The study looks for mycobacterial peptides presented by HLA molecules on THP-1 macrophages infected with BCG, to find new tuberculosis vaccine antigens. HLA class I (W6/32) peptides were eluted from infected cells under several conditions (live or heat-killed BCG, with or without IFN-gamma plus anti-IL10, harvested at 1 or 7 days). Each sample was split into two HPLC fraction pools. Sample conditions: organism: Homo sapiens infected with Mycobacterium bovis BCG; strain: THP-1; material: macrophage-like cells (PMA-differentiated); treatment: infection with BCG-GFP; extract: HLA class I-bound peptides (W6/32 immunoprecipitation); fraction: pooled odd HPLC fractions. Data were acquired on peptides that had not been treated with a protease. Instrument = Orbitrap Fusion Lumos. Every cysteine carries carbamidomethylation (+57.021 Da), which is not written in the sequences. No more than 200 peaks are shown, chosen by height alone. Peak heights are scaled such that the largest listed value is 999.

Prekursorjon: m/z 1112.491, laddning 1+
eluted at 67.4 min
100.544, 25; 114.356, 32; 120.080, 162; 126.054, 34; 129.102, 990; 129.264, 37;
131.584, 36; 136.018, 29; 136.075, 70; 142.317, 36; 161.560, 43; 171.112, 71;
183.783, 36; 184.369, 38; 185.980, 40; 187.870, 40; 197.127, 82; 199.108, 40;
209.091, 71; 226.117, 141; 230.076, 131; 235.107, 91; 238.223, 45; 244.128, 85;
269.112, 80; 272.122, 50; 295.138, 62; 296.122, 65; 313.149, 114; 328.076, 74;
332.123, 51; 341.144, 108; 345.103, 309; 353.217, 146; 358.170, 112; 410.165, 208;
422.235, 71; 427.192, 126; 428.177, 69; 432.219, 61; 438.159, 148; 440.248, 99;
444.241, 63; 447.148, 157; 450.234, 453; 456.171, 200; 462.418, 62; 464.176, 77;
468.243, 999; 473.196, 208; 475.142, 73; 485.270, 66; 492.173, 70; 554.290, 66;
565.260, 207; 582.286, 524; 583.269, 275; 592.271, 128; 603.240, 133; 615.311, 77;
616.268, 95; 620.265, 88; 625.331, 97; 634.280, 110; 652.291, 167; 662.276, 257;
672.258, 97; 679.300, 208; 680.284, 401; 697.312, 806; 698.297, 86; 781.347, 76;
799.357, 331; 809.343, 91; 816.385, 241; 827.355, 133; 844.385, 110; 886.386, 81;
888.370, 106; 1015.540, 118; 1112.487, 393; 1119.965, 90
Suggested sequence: (pyro)-QIKDNDFSY (prob. 99%)
Chemical formula: C50H69N11O18; Intensity explained: 49%; From protein: General transcription factor 3C polypeptide 6 (GTF3C6, Q969F1); Neutral mass: 1111.484 Da; Order not shown by the fragments: Q1-I2, S8-Y9
Explained peaks: F immonium 120.08, Y immonium 136.08, a2 197.13, y2 269.11, internal DND 345.10, b3 353.22, internal KDN 358.17, a4 440.25, b4-H2O 450.23, internal NDFS 464.18, b4 468.24, internal KDND 473.20, internal DNDF 492.17, a5 554.29, b5-NH3 565.26, b5 582.29, b6-H2O 679.30, b6-NH3 680.28, b6 697.31, a7 816.39, b7-NH3 827.36, b7 844.39, y7 888.37, p 1112.49